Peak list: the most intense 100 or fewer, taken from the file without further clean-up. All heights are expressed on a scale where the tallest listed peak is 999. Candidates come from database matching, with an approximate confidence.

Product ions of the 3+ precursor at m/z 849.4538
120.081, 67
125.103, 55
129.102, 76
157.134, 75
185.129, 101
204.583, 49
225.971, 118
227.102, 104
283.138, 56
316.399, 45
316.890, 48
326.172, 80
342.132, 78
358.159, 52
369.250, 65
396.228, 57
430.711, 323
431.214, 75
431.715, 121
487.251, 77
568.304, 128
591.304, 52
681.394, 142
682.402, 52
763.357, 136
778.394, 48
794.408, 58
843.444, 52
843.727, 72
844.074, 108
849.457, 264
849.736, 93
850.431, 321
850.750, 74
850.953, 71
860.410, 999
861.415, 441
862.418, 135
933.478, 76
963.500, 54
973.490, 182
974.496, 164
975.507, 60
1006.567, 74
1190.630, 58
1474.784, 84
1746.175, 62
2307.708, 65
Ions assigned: 157.134 = a2 | 185.129 = b2 | 227.102 = int PE | 283.138 = int PGQ | 326.172 = int PEV | 342.132 = int EDP | 358.159 = int LED | 430.711 = y8^2 | 431.214 = y8^2 13C | 487.251 = y9^2 | 568.304 = b6 | 591.304 = y5 | 681.394 = b7 | 682.402 = b7 13C | 763.357 = y7 | 843.444 = p-H2O^3 | 860.410 = y8 | 861.415 = y8 13C | 862.418 = y8 13C2 | 933.478 = y17^2 | 973.490 = y9 | 974.496 = y9 13C | 975.507 = y9 13C2 | 1474.784 = b14
Proposed sequence: ALTPGQLPLLEDPEVLPGDESLSR [highly likely]
PTMs: none
Molecular formula: C112H184N28O39
Backbone bonds with an ion: 8 of 23
Residues whose order the peaks leave open: A1-L2, T3-Q6, P8-E14, G18-D19, E20-R24

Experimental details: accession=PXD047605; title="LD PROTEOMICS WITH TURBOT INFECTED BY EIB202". The material is from Scophthalmus maximus. The protease here was trypsin. Instrument: Q Exactive HF, HCD.